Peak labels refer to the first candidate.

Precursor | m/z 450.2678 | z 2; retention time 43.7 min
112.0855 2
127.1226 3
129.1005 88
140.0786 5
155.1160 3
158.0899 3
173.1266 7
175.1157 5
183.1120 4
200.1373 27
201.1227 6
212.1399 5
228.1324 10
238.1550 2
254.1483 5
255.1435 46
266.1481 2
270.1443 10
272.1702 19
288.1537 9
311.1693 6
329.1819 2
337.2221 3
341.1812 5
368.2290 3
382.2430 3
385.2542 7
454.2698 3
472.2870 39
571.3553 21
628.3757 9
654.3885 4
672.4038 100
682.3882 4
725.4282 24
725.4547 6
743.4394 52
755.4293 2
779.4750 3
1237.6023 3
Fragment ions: 175.1157 (y1 +R), 272.1702 (y2 +P), 385.2542 (y3 +L), 201.1227 (b2 +SL), 288.1537 (b3 +S), 158.0899 (y1-NH3), 255.1435 (y2-NH3), 368.2290 (y3-NH3), 682.3882 (y6-NH3), 183.1120 (b2-H2O), 270.1443 (b3-H2O), 173.1266 (a2), 112.0855 (R-NH3 immonium)
Proposed peptide: SLSLNLPR, 75% / anything else, 25%

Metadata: The proteins underwent trypsin digestion.